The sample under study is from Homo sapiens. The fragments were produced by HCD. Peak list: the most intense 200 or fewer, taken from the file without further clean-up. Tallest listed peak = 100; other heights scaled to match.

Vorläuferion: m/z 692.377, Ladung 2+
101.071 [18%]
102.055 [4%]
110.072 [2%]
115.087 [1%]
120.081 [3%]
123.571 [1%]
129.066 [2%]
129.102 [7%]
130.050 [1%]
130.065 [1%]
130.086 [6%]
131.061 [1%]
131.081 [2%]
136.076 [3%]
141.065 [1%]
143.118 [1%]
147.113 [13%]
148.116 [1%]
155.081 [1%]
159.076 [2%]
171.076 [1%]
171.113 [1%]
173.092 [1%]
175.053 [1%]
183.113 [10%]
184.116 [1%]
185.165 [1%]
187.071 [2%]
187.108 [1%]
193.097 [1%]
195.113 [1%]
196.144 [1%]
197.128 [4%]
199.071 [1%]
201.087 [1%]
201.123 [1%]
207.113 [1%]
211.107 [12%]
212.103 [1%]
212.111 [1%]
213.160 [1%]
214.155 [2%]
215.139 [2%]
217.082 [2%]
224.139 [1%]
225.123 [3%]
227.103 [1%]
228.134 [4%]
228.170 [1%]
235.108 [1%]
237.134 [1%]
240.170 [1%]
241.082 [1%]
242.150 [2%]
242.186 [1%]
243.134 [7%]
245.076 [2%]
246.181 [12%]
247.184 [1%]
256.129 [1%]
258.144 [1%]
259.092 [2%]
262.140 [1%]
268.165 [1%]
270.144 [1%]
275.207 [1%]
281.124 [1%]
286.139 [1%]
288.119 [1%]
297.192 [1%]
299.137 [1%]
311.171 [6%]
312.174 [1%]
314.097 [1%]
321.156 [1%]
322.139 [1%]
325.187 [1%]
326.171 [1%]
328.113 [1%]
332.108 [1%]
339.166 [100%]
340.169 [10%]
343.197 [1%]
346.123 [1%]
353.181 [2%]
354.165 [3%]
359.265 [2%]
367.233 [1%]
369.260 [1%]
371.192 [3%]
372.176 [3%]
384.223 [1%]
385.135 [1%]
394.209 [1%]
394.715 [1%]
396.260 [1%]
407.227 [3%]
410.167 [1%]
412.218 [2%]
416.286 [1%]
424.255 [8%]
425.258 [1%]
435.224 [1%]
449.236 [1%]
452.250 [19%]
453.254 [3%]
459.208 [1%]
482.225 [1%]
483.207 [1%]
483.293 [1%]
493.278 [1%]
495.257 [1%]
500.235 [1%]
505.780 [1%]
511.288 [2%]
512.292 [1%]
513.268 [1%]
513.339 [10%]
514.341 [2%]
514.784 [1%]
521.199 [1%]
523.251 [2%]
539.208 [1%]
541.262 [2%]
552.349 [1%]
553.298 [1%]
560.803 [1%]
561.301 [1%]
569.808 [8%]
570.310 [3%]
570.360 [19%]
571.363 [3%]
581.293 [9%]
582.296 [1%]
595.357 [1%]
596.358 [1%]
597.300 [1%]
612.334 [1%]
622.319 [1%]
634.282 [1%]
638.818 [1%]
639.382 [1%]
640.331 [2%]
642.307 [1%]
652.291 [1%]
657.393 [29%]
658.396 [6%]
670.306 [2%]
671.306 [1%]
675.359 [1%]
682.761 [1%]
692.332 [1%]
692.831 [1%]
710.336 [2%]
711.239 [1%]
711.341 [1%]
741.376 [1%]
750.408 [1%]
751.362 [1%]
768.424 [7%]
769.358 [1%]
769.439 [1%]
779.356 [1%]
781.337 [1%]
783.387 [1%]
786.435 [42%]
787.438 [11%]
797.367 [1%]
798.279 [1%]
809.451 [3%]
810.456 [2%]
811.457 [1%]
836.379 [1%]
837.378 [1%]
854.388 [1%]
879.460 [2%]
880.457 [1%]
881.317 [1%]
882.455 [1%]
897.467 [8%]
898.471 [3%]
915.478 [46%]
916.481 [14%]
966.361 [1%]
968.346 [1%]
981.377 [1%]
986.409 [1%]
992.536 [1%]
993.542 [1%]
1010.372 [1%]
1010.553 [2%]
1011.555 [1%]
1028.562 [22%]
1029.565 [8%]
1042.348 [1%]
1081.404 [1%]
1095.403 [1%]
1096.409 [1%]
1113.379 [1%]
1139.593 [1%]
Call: QVQLQ(deam)ESGPGLVK, probability 0.99
Backbone bonds with an ion: 11 of 12; Order not shown by the fragments: Q1-V2
Ion assignments: 101.071 -> a1 | 102.055 -> immonium E | 129.102 -> y1-H2O | 130.086 -> y1-NH3 | 143.118 -> internal GL-CO | 147.113 -> y1 | 148.116 -> y1 isotope | 155.081 -> internal GP | 171.113 -> internal GL | 185.165 -> internal LV-CO | 199.071 -> internal ES-H2O | 211.107 -> b2-NH3 | 212.103 -> internal GPG | 212.111 -> b2-NH3 isotope | 213.160 -> internal LV | 214.155 -> internal QL-CO | 215.139 -> internal LQ(deam)-CO | 217.082 -> internal ES | 228.134 -> b2 | 228.170 -> y2-H2O | 241.082 -> internal Q(deam)E-H2O | 242.150 -> internal QL | 243.134 -> internal LQ(deam) | 246.181 -> y2 | 247.184 -> y2 isotope | 259.092 -> internal Q(deam)E | 268.165 -> internal PGL | 299.137 -> internal SGPG | 325.187 -> internal GPGL | 328.113 -> internal Q(deam)ES-H2O | 339.166 -> b3-NH3 | 340.169 -> b3-NH3 isotope | 346.123 -> internal Q(deam)ES | 354.165 -> internal LQ(deam)E-H2O | 359.265 -> y3 | 367.233 -> internal PGLV | 371.192 -> internal QLQ(deam) | 372.176 -> internal LQ(deam)E | 416.286 -> y4 | 449.236 -> y9-H2O++ | 452.250 -> b4-NH3 | 453.254 -> b4-NH3 isotope | 459.208 -> internal LQ(deam)ES | 500.235 -> internal QLQ(deam)E | 505.780 -> y10-H2O++ | 513.339 -> y5 | 514.341 -> y5 isotope | 514.784 -> y10++ | 569.808 -> y11-H2O++ | 570.310 -> y11-H2O++ isotope | 570.360 -> y6 | 571.363 -> y6 isotope | 581.293 -> b5-NH3 | 582.296 -> b5-NH3 isotope | 639.382 -> y7-H2O | 657.393 -> y7 | 658.396 -> y7 isotope | 710.336 -> b6-NH3 | 711.341 -> b6-NH3 isotope | 768.424 -> y8-H2O | 786.435 -> y8 | 787.438 -> y8 isotope | 797.367 -> b7-NH3 | 854.388 -> b8-NH3 | 897.467 -> y9-H2O | 898.471 -> y9-H2O isotope | 915.478 -> y9 | 916.481 -> y9 isotope | 1010.553 -> y10-H2O | 1011.555 -> y10-H2O isotope | 1028.562 -> y10 | 1029.565 -> y10 isotope | 1139.593 -> y11-NH3